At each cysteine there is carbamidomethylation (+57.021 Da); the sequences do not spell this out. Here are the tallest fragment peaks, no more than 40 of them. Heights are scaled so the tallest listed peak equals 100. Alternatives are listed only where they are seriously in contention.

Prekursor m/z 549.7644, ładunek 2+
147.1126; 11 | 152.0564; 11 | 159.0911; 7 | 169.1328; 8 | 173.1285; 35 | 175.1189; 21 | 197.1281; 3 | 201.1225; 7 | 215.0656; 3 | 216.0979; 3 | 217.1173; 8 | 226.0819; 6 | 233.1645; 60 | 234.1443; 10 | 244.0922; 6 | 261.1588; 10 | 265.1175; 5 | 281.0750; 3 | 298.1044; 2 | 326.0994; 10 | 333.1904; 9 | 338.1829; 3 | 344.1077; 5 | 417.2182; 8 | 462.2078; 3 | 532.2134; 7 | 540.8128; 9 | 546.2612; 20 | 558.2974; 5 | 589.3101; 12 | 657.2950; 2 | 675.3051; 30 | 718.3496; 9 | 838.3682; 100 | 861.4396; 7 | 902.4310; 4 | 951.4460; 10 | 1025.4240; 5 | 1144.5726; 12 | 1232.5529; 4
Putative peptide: FLYEENQR
Reliability: near certain, 99%
Next best: n/a
Mods: none | Calculated mass: 1097.5142 Da | Precursor error: +0.1 ppm | Intensity explained: 57% | Bonds covered: 6 of 7 | Measured neutral mass: 1097.514 Da
Fragment assignments:
838.3682 y6
233.1645 a2
675.3051 y5
175.1189 y1
546.2612 y4
261.1588 b2
951.4460 y7
417.2182 y3
244.0922 int EN
226.0819 int EN-H2O
265.1175 y4-NH3++
216.0979 int EN-CO
657.2950 y5-H2O

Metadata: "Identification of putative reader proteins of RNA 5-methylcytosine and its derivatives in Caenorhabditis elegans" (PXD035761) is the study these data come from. The specimen is from Caenorhabditis elegans. Recorded for this sample: material: whole worm lysate, RNA bait pulldown; time: gravid adult; medium: NGM plates with E. coli HB101. Digestion enzyme: trypsin. Instrument used: Q Exactive. Multiply charged fragments may be listed at their singly charged m/z, since the data were charge-deconvoluted.